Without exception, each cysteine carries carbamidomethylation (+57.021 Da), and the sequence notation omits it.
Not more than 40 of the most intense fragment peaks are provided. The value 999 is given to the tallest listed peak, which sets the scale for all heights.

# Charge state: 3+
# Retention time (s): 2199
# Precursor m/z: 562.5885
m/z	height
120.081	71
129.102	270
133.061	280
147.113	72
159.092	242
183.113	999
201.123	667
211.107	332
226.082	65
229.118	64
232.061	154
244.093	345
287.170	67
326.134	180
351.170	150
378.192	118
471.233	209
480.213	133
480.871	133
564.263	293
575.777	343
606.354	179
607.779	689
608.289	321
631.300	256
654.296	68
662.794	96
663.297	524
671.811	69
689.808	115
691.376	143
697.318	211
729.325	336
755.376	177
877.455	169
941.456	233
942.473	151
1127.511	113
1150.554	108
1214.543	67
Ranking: {"EVDQSGEWFKEGM[Oxidation]K": 0.99}
Modified residues: oxidation on M13
Molecular formula: C73H108N18O26S
Error: +2.0 ppm
Intensity explained: 67%
Cleavages seen: 9 of 13
Protein's organism: Homo sapiens
Precursor neutral mass: 1684.744 Da
Matched peaks: 607.78 -> y10 2+, 201.12 -> a2, 663.30 -> y11-NH3 2+, 244.09 -> internal-DQ, 575.78 -> y10-CH4SO 2+, 729.33 -> y12 2+, 211.11 -> b2-H2O, 564.26 -> y9 2+, 129.10 -> y1-H2O, 159.09 -> W immonium, 941.46 -> y7, 471.23 -> y7 2+, 326.13 -> b3-H2O, 755.38 -> y6, 877.46 -> y7-CH4SO, 351.17 -> y3, 691.38 -> y6-CH4SO, 480.21 -> y4, 378.19 -> y6 2+, 1127.51 -> y9, 1150.55 -> y10-CH4SO, 147.11 -> y1, 120.08 -> F immonium, 671.81 -> y11 2+, 287.17 -> y3-CH4SO, 1214.54 -> y10, 229.12 -> b2

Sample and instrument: Biological source: Homo sapiens. For digestion, trypsin was used. Ion dissociation was performed by HCD.